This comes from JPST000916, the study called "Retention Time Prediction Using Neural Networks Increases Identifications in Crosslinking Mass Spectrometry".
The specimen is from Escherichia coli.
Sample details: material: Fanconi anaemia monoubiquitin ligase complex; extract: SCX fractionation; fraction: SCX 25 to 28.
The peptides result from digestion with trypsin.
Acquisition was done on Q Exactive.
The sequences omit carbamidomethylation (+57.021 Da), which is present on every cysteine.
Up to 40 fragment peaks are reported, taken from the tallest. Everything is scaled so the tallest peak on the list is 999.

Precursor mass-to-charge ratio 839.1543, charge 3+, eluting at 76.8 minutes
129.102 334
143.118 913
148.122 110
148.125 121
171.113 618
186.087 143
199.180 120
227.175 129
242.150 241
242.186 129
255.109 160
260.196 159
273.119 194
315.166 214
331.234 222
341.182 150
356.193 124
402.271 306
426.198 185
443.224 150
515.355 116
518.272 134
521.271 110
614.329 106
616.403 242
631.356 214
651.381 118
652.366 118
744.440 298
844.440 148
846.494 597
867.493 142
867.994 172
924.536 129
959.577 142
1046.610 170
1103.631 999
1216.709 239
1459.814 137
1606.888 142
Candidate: GIANSILIKFNQIGSLTETLAAIK
Certainty: 0.99
Also possible: nothing close
Modified residues: none | Intensity explained: 82% | Bond coverage: 15 of 23 | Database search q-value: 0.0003 | Taxon: Escherichia coli
Fragment annotation: 1103.63: y11, 143.12: a2, 171.11: b2, 846.49: y8, 129.10: y1-H2O, 402.27: y4, 616.40: y6, 242.15: b3, 1216.71: y12, 331.23: y3, 315.17: internal-NSI, 273.12: internal-ANS, 426.20: b5-NH3, 867.99: y16²⁺+i, 1046.61: y10, 255.11: internal-ANS-H2O, 260.20: y2, 443.22: b5, 186.09: internal-AN, 959.58: y9, 867.49: y16²⁺, 518.27: internal-KFNQ, 242.19: y2-H2O, 227.18: internal-IL, 356.19: b4, 199.18: internal-IL-CO, 651.38: b7-H2O, 652.37: b7-NH3, 515.36: y5